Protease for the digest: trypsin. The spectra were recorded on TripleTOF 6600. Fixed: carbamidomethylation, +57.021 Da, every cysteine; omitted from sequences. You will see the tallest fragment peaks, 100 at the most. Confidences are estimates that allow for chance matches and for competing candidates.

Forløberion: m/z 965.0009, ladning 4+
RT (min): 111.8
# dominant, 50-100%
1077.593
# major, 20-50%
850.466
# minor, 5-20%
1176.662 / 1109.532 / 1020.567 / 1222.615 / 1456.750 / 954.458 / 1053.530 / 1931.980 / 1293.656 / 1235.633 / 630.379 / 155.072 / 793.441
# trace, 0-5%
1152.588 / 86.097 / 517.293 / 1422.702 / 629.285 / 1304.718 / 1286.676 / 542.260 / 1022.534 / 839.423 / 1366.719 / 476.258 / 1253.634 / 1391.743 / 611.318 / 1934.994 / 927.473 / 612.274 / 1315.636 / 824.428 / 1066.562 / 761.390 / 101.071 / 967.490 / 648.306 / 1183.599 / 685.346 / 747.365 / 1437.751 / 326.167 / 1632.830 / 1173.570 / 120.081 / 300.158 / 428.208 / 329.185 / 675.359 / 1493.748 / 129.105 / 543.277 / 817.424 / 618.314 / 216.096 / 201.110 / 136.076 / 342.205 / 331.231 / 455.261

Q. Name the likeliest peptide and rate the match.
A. LADQNSPIDVVTLAEQLDKEGQTSQVGGLGYLGELAK
Chance of being right: 99%

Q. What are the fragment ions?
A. 331.231 = y3, 517.293 = y5, 630.379 = y6, 793.441 = y7, 850.466 = y8, 1020.567 = y10, 1077.593 = y11, 1176.662 = y12, 1304.718 = y13, 1391.743 = y14, 1934.994 = y19, 300.158 = b3, 428.208 = b4, 542.260 = b5, 629.285 = b6, 839.423 = b8, 954.458 = b9, 1053.530 = b10, 1152.588 = b11, 1253.634 = b12, 1366.719 = b13, 1437.751 = b14, 1293.656 = y25-18(2+), 1235.633 = b12-18, 216.096 = int(SQ), 326.167 = int(PID), 86.097 = imm(L/I), 101.071 = imm(Q), 136.076 = imm(Y)

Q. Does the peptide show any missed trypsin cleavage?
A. 1 missed: after K19.

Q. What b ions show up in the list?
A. b3, b4, b5, b6, b8, b9, b10, b11, b12, b13 and b14.

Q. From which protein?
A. Replicative DNA helicase (DL347_08485, A0A7Z6QRK1), residues 68 to 104 (other genes whose proteins hold it: 9).

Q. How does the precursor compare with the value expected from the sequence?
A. From the calculated m/z, 965.0008, an error of +0.1 ppm follows.